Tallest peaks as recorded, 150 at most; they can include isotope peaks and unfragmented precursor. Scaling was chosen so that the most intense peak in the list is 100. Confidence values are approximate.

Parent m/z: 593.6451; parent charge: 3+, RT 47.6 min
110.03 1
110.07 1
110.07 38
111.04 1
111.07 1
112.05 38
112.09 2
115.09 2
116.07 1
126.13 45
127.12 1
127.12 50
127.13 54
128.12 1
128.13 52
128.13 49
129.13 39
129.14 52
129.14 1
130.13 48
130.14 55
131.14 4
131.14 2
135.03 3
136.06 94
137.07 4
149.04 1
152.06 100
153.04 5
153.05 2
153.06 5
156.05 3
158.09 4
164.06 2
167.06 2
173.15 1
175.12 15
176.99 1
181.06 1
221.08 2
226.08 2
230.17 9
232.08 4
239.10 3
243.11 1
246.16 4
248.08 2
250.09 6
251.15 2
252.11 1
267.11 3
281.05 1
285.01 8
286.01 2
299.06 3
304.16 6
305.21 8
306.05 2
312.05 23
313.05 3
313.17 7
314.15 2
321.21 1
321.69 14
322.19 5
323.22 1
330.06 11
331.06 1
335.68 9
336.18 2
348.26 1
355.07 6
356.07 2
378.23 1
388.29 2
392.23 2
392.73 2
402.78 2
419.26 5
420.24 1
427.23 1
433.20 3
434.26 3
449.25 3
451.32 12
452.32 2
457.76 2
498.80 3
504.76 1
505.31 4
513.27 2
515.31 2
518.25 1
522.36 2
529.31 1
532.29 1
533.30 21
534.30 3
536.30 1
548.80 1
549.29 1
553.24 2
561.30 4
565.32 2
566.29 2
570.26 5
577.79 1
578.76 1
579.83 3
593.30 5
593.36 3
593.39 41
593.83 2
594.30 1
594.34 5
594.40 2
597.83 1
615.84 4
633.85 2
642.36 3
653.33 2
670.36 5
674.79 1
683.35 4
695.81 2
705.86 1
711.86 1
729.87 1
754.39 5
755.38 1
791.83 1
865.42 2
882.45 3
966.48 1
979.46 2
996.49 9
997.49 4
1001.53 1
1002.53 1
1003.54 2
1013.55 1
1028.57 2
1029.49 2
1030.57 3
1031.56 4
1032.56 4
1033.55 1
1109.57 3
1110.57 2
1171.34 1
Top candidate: (tmtpro)-NNHLNQAIHEER - very strong, 99%
Modified residues: a TMTpro tag on the N-terminus | Molecular formula: C68[13C]7H120N24[15N]2O24 | Cleavages seen: 11 of 11 | From protein: RalA-binding protein 1 (RALBP1, Q15311) | Protein positions: 570-581 | Residues whose order the peaks leave open: none
Fragment matches: 110.07 = immonium H, 111.07 = immonium H isotope, 112.09 = immonium R-NH3, 126.13 = reporter, 127.12 = reporter, 127.12 = reporter, 127.13 = reporter, 128.13 = reporter, 128.13 = reporter, 129.13 = reporter, 129.14 = reporter, 129.14 = reporter, 130.13 = reporter, 130.14 = reporter, 131.14 = reporter, 131.14 = reporter, 158.09 = y1-NH3, 175.12 = y1, 304.16 = y2, 305.21 = whole tag, 314.15 = internal NQA, 322.19 = internal AIH, 335.68 = b3(2+), 336.18 = b3(2+) isotope, 392.23 = b4(2+), 392.73 = b4(2+) isotope, 419.26 = b1, 427.23 = internal LNQA, 433.20 = y3, 449.25 = b5(2+), 504.76 = b6-NH3(2+), 505.31 = a2, 513.27 = b6(2+), 533.30 = b2, 534.30 = b2 isotope, 548.80 = b7(2+), 553.24 = y4-NH3, 570.26 = y4, 642.36 = a3, 653.33 = b3-NH3, 670.36 = b3, 683.35 = y5, 729.87 = b10-NH3(2+), 754.39 = y6, 865.42 = y7-NH3, 882.45 = y7, 979.46 = y8-NH3, 996.49 = y8, 997.49 = y8 isotope, 1109.57 = y9, 1110.57 = y9 isotope

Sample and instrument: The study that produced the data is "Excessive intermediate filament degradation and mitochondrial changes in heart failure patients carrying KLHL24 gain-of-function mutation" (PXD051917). Organism(s): Homo sapiens. Proteolysis: trypsin. MS/MS on Orbitrap Exploris 480, fragmentation by HCD.